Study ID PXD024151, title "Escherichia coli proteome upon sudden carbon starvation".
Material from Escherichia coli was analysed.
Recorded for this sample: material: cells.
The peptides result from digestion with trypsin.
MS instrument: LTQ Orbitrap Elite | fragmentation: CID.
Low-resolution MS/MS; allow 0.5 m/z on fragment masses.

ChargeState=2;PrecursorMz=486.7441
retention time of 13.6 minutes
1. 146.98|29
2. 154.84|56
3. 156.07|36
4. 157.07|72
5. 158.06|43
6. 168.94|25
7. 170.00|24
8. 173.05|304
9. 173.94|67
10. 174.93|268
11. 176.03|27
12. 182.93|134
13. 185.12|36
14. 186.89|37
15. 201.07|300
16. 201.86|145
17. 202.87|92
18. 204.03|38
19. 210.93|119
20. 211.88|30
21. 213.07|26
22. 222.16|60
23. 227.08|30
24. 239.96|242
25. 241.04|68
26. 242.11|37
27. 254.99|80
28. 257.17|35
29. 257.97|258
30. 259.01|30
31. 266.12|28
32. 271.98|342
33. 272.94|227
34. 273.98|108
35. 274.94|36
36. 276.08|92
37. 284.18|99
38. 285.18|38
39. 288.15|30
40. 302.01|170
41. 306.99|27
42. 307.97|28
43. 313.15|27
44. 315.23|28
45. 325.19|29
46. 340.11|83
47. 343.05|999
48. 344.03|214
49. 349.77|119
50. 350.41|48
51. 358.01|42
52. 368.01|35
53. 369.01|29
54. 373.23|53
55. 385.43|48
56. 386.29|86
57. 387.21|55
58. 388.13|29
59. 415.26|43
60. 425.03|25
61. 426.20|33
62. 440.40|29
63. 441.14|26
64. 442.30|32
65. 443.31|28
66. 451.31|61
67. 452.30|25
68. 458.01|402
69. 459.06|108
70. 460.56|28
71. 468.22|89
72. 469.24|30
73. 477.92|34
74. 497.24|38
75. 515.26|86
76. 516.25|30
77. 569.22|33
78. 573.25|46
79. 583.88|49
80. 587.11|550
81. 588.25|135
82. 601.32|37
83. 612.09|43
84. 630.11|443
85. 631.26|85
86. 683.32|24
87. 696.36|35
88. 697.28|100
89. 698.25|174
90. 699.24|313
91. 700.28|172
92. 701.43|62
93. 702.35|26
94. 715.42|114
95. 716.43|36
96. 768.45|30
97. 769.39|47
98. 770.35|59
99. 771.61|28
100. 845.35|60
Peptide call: AGEKEDAPR
Est. probability: 0.99
PTMs: none | Formula: C39H65N13O16 | Mass error: +6.6 ppm | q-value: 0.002 | Source protein: RNA chaperone ProQ (proQ, Q8XCM4) | Organism: Escherichia coli | Measured neutral mass: 971.474 Da | Termini: one end was not made by the enzyme | Stretches of unproven order: A1-E3
Fragment matches: y1 = 174.93 | b3-H2O = 239.96 | y2-NH3 = 254.99 | b3 = 257.97 | y2 = 271.98 | y3 = 343.05 | b4-H2O = 368.01 | y4 = 458.01 | y4 iso1 = 459.06 | y5 = 587.11 | y5 iso1 = 588.25 | b6-H2O = 612.09 | b6 = 630.11 | b6 iso1 = 631.26